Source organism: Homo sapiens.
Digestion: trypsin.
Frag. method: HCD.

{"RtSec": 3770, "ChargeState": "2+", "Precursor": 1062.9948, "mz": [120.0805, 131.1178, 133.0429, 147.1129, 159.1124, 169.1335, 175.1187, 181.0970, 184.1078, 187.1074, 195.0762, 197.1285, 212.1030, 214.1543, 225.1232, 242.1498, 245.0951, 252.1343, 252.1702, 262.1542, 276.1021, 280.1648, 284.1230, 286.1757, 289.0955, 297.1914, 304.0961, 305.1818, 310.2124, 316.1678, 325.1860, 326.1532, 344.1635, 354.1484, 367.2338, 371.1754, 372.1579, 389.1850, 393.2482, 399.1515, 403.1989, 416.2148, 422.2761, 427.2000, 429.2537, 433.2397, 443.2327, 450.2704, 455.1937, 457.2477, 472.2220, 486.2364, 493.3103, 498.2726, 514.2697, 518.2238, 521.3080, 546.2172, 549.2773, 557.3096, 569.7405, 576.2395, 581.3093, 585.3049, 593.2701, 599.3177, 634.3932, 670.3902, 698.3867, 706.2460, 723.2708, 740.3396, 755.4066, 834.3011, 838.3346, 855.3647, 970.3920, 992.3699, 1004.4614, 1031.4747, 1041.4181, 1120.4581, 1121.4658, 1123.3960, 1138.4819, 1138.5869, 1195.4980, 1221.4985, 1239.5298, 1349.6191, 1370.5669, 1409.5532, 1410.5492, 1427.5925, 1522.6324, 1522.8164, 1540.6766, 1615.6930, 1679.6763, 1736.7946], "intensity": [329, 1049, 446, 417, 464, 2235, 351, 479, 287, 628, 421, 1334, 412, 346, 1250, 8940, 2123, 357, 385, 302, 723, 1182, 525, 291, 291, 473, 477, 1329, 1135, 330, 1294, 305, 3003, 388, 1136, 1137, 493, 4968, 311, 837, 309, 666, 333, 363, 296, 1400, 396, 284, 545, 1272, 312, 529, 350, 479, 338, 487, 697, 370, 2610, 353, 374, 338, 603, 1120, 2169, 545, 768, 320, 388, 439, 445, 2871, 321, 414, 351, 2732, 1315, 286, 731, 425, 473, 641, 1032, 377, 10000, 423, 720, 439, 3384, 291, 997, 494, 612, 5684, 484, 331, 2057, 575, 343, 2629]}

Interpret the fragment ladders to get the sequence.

The precursor, m/z 1062.9948 with charge state 2+, has neutral mass 2123.975 Da.

From the C-terminus, the y series, with water plus one proton (19.018) as its origin:
y1 147.1129: +128.0951 = K
y3 305.1818: +158.0689 = a gap, perhaps A + S, or G + T
y4 433.2397: +128.0579 = Q
y5 593.2701: +160.0304 = C(+57.02)
y6 740.3396: +147.0695 = F
y7 855.3647: +115.0251 = D
y8 970.3920: +115.0273 = D
y9 1041.4181: +71.0261 = A
y10 1138.4819: +97.0638 = P
y11 1239.5298: +101.0479 = T
y12 1370.5669: +131.0371 = M
y13 1427.5925: +57.0256 = G
y14 1540.6766: +113.0841 = L/I
y16 1736.7946: +196.1180 = a gap, perhaps P + V
Remainder from the last y ion to MH+: 388.19 = a gap (residues unknown)

b ladder, starting at 1.007 for a proton, read from the N-terminus:
b2 242.1498: +241.1425 = a gap, perhaps L/I + Q
b3 389.1850: +147.0352 = M(+15.99)
b4 486.2364: +97.0514 = P
b5 585.3049: +99.0685 = V
b6 698.3867: +113.0818 = L/I
b7 755.4066: +57.0199 = G

These singly charged ions give only part of the sequence: [gap 241.1425]M[+15.9949]PVLGMTPADDFC[+57.0215]Q[gap 158.0689]K. Each L may be isoleucine.

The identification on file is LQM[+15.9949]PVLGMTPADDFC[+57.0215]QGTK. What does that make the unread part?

The gap of 241.1425 is LQ, calculated 241.143.
The gap of 158.0689 is GT, calculated 158.069.
Its calculated mass is 2123.969 Da, and the precursor gives 2123.975.

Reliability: high
Fragment assignments:
y1 147.1129
y3 305.1818
y4 433.2397
y5 593.2701
y6 740.3396
y7 855.3647
y8 970.3920
y9 1041.4181
y10 1138.4819
y10²⁺ 569.7405
y11 1239.5298
y12 1370.5669
y13 1427.5925
y14 1540.6766
y16 1736.7946
b2 242.1498
b3 389.1850
b4 486.2364
b5 585.3049
b6 698.3867
b7 755.4066
y4-NH3 416.2148
y5-NH3 576.2395
y7-NH3 838.3346
y10-NH3 1121.4658
b2-NH3 225.1232
b3-CH4SO 325.1860
b3-H2O 371.1754
b3-NH3 372.1579
b5-CH4SO 521.3080
b6-CH4SO 634.3932
a2 214.1543
a5 557.3096
a6 670.3902
int PV-CO 169.1335
int PV 197.1285
int M[+15.9949]P 245.0951
int QM[+15.9949] 276.1021
int PAD 284.1230
int C[+57.0215]Q 289.0955
int PVL 310.2124
int M[+15.9949]PV 344.1635
int PVLG 367.2338
int PADD 399.1515
int LGMT 403.1989
int M[+15.9949]PVL 457.2477
int QM[+15.9949]PV 472.2220
int PVLGM 498.2726
int PADDF 546.2172
int PVLGMT 599.3177
int PADDFC[+57.0215] 706.2460
imm. F 120.0805
imm. C(cam) 133.0429